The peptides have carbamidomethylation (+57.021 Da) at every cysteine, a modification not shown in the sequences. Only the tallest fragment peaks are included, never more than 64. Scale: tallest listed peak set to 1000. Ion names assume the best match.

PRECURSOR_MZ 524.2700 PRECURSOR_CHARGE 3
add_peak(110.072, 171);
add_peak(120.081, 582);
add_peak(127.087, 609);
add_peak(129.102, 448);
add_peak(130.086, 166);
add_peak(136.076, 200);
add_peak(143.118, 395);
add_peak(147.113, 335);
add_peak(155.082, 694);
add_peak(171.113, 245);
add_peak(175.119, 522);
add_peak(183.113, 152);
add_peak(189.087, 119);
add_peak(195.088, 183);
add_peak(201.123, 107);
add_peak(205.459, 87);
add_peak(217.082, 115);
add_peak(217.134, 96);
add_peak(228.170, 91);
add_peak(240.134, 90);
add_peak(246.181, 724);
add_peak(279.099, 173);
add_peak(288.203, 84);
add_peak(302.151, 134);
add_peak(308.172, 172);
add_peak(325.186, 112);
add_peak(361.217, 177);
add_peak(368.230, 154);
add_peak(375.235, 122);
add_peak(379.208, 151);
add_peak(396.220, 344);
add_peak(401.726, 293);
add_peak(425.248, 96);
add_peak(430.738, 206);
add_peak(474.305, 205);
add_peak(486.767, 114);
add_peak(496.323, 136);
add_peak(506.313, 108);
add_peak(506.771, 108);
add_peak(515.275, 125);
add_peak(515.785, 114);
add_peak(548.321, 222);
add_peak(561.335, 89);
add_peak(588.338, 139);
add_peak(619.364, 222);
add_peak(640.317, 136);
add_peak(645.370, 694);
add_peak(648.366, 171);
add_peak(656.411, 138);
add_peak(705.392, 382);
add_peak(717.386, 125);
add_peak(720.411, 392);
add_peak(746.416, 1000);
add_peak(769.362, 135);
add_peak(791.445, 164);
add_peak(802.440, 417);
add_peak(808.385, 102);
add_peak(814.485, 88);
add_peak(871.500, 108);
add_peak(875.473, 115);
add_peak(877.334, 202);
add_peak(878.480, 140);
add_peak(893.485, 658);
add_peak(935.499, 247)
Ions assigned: 175.119 [y(1) +R] | 361.217 [y(3) +VS] | 474.305 [y(4) +L] | 561.335 [y(5) +S] | 648.366 [y(6) +S] | 705.392 [y(7) +G] | 802.440 [y(8) +P] | 401.726 [y(8)++] | 195.088 [b(2) +GH] | 308.172 [b(3) +I] | 379.208 [b(4) +A] | 640.317 [b(6) +FN] | 769.362 [b(7) +E] | 110.072 [Imm-H] | 120.081 [Imm-F]
Possible sequences:
1) GHIAFNEPGSSLVSR 0.99
Modifications: none
Formula: C68H107N21O22
Calculated monoisotopic mass: 1569.7900 Da
Intensity explained: 25%
Bonds covered: 11 of 14
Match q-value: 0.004
Observed mass: 1569.788 Da
Residues the ladder does not order: G1-H2, F5-N6, V13-S14

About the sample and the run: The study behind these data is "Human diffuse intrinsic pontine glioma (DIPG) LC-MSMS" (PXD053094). Biological source: Homo sapiens. Sample details: material: anti-Flag immunoprecipitate from whole-cell lysate; extract: Flag affinity pull-down, SDS-PAGE gel bands. The protein sample was treated with trypsin for digestion. The instrument was Q Exactive HF, and the fragmentation method was HCD.